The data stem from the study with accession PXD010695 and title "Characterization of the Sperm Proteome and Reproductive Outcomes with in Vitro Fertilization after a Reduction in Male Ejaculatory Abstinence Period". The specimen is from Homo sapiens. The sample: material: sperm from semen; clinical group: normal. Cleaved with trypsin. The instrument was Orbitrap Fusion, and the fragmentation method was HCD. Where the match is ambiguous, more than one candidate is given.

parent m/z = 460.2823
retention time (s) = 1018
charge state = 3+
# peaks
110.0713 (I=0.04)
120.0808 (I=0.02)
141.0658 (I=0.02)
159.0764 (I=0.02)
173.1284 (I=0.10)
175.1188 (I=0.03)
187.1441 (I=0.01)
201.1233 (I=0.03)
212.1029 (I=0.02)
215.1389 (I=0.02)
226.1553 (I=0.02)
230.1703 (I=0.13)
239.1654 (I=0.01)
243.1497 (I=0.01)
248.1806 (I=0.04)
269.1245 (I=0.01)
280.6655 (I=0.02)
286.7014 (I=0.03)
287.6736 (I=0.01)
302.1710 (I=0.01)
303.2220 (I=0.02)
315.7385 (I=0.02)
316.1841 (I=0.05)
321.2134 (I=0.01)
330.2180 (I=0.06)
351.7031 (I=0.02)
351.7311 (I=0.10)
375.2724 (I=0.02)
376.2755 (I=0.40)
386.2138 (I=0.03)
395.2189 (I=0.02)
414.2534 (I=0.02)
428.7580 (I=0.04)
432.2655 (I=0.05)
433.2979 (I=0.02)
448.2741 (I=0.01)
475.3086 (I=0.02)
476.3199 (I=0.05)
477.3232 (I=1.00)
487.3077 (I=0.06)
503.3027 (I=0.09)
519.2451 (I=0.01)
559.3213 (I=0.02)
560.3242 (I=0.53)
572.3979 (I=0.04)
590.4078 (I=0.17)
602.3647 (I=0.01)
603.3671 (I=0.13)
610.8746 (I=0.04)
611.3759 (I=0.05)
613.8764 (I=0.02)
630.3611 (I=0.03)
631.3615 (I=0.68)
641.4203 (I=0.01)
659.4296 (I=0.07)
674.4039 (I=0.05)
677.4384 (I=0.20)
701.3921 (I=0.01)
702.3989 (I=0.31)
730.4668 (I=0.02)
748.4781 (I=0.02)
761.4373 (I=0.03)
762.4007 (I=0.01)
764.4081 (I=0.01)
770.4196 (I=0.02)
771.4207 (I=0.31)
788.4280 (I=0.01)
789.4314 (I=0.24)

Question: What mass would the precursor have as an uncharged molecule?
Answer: Subtract 1.00728 from the m/z and multiply the result by 3: 1377.825 Da.

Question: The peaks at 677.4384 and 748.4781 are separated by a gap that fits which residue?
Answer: A residue mass of 71.0371, that of alanine (A), matches the observed gap of 71.0397.

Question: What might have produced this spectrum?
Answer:
* [+229.1629]-TTAGAASLTK[+229.1629] (prob. 99%)

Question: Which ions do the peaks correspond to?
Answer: y1 +K[+229.1629] at 376.28; y2 +T at 477.32; y2++ at 239.17; y3 +L at 590.41; y4 +S at 677.44; y5 +A at 748.48; b2 +[+229.1629]-TT at 432.27; b3 +A at 503.30; b4 +G at 560.32; b5 +A at 631.36; b6 +A at 702.40; b7 +S at 789.43; y3-H2O at 572.40; y3-H2O++ at 286.70; y4-H2O at 659.43; y4-H2O++ at 330.22; y5-H2O at 730.47; b2-H2O at 414.25; b7-H2O at 771.42; a1 at 303.22; a3 at 475.31; a5 at 603.37; a6 at 674.40; a7 at 761.44; int. AS-H2O at 141.07; int. AS at 159.08; int. SL-CO at 173.13; int. LT-CO at 187.14; int. SL at 201.12; int. LT at 215.14; int. SLT at 302.17; whole tag at 230.17

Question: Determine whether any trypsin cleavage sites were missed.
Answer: None.

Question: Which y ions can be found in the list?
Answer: y1, y2, y3, y4 and y5.

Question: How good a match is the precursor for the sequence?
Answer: We calculate m/z 460.2817, so the error is +1.3 ppm.

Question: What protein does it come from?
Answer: Protein Flattop (CFAP126, Q5VTH2), residues 85 to 94.